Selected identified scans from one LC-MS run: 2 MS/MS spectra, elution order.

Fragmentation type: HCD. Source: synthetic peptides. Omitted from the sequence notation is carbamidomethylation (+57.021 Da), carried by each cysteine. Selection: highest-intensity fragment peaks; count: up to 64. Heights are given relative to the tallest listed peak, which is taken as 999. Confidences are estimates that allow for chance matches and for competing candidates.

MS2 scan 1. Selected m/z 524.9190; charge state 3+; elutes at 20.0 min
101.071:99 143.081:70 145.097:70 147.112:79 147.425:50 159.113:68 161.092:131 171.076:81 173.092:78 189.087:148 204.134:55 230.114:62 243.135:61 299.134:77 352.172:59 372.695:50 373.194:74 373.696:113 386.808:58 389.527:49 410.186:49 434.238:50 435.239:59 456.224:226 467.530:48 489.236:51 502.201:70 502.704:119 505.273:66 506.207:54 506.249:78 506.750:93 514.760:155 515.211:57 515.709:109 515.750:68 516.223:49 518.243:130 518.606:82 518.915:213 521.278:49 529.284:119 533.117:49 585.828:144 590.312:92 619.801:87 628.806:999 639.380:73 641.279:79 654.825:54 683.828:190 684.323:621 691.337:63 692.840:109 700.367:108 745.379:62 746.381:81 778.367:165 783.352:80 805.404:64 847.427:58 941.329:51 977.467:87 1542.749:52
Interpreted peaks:
434.238,y4
505.273,y5 +A
691.337,y7 +GE
778.367,y8 +S
514.760,y10++ +HL
628.806,y12++ +PM
692.840,y13++ +Q
189.087,b2 +ST
506.249,y10-NH3++
619.801,y12-H2O++
683.828,y13-H2O++
684.323,y13-NH3++
171.076,b2-H2O
299.134,b3-H2O
161.092,a2
518.915,precursor-H2O+++
145.097,internal TA-CO
173.092,internal TA
230.114,internal TQ
101.071,immonium Q
506.750,y10-NH3++ isotope
Proposed sequence: STQPMHLSGEASTAR
Reliability: 99%
Elemental formula: C63H105N21O24S | Theoretical neutral mass: 1571.7362 Da | Precursor mass error: -0.7 ppm | Cleavages seen: 7 of 14

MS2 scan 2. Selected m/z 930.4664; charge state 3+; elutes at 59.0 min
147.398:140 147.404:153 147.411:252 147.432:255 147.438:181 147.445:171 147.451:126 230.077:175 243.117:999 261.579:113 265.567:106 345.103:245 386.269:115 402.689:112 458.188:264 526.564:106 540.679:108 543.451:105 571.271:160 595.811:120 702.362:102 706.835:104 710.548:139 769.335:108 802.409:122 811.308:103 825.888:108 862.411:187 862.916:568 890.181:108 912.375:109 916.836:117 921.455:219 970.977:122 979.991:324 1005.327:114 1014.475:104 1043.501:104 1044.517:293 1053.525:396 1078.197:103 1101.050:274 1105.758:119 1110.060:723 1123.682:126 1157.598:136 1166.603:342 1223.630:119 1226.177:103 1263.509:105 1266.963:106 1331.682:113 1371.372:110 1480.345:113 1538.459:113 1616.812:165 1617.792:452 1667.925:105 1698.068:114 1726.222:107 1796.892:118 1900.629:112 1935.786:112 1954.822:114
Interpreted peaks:
979.991,y17++
1053.525,y18++ +F
1110.060,y19++ +I
1166.603,y20++ +I
230.077,b2 +ND
345.103,b3 +D
458.188,b4 +L
571.271,b5 +I
1223.630,y11-NH3
921.455,y16-H2O++
970.977,y17-H2O++
1044.517,y18-H2O++
1101.050,y19-H2O++
1157.598,y20-H2O++
Proposed sequence: NDDLIIFVDFEDITHLSQTEVPTK
Reliability: 90%
Elemental formula: C125H193N29O43 | Theoretical neutral mass: 2788.3807 Da | Precursor mass error: -1.2 ppm | Cleavages seen: 6 of 23